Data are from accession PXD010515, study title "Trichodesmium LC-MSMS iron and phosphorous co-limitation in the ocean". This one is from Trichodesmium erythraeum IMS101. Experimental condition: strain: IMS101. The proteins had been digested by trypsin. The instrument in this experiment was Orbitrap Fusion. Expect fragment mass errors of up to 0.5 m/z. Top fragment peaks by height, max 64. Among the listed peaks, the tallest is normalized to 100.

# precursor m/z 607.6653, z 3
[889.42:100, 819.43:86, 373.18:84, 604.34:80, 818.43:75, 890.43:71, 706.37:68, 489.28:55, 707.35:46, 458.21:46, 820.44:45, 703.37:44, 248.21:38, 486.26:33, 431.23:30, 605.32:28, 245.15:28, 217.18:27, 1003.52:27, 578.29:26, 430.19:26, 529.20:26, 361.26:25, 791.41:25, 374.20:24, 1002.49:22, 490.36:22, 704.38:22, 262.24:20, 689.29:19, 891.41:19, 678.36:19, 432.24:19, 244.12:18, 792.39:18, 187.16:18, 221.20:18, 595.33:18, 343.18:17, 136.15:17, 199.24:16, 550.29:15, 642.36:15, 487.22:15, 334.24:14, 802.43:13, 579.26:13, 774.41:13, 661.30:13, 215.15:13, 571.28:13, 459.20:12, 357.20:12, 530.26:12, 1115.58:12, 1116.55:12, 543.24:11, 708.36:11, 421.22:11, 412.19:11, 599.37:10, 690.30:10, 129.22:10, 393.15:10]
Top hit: YGLPFQLLADVDGAITK 99%
PTMs: none
Formula: C85H133N19O25
Theoretical neutral mass: 1819.9720 Da
Error: +1.1 ppm
Backbone bonds with an ion: 14 of 16
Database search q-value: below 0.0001
Protein's organism: Trichodesmium erythraeum
Order not fixed by the main ion series: Y1-G2, T16-K17
Assigned peaks:
[889.42:100 (y9), 819.43:86 (b7), 373.18:84 (unknown), 604.34:80 (y6), 818.43:75 (y8), 890.43:71 (y9 M+1), 706.37:68 (b6), 489.28:55 (y5), 707.35:46 (unknown), 458.21:46 (unknown), 820.44:45 (b7 M+1), 703.37:44 (y7), 248.21:38 (y2), 486.26:33 (unknown), 431.23:30 (b4), 605.32:28 (y6 M+1), 245.15:28 (y5^2), 217.18:27 (unknown), 1003.52:27 (b9), 578.29:26 (b5), 430.19:26 (unknown), 529.20:26 (unknown), 361.26:25 (y3), 791.41:25 (a7), 374.20:24 (unknown), 1002.49:22 (y10), 490.36:22 (y5 M+1), 704.38:22 (y7 M+1), 262.24:20 (unknown), 689.29:19 (b6-NH3), 891.41:19 (unknown), 678.36:19 (a6), 432.24:19 (y4), 244.12:18 (unknown), 792.39:18 (unknown), 187.16:18 (unknown), 221.20:18 (b2), 595.33:18 (unknown), 343.18:17 (unknown), 136.15:17 (immonium Y), 199.24:16 (unknown), 550.29:15 (unknown), 642.36:15 (unknown), 487.22:15 (unknown), 334.24:14 (b3), 802.43:13 (b7-NH3), 579.26:13 (b5 M+1), 774.41:13 (unknown), 661.30:13 (unknown), 215.15:13 (unknown), 571.28:13 (unknown), 459.20:12 (unknown), 357.20:12 (unknown), 530.26:12 (unknown), 1115.58:12 (y11), 1116.55:12 (unknown), 543.24:11 (unknown), 708.36:11 (unknown), 421.22:11 (unknown), 412.19:11 (unknown), 599.37:10 (unknown), 690.30:10 (b6-NH3 M+1), 129.22:10 (unknown), 393.15:10 (unknown)]